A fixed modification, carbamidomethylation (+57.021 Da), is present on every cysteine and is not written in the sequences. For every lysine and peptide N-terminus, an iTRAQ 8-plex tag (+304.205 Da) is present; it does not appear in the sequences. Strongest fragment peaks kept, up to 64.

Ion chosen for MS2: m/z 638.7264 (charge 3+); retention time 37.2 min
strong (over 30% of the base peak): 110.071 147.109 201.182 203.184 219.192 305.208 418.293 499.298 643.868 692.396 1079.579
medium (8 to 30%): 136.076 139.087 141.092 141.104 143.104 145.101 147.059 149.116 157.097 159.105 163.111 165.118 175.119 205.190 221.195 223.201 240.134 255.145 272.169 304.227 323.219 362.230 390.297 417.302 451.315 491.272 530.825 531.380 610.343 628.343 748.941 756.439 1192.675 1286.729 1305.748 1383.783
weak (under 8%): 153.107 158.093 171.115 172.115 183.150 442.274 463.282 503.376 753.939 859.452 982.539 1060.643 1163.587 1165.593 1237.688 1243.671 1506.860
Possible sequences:
1) ILPPEKEGGLPR: 0.99
Modified residues: only the fixed ones | Chemical formula: C73[13C]14H148N22[15N]2O23 | Theoretical neutral mass: 1913.1560 Da | Order not fixed by the main ion series: P4-E5, G9-L10
Peak identities: 175.119 [y1] | 272.169 [y2] | 442.274 [y4] | 499.298 [y5] | 628.343 [y6] | 1060.643 [y7] | 530.825 [y7++] | 1286.729 [y9] | 643.868 [y9++] | 1383.783 [y10] | 692.396 [y10++] | 748.941 [y11++] | 418.293 [b1] | 531.380 [b2] | 158.093 [y1-NH3] | 255.145 [y2-NH3] | 610.343 [y6-H2O] | 390.297 [a1] | 503.376 [a2]

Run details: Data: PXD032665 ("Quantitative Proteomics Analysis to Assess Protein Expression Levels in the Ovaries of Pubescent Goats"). Source species: Capra hircus. Sample conditions: strain: Anhui white goat; material: ovary; itraq mix: prepubertal and pubertal ovaries. Proteins were proteolysed with trypsin. MS/MS acquired on Q Exactive HF.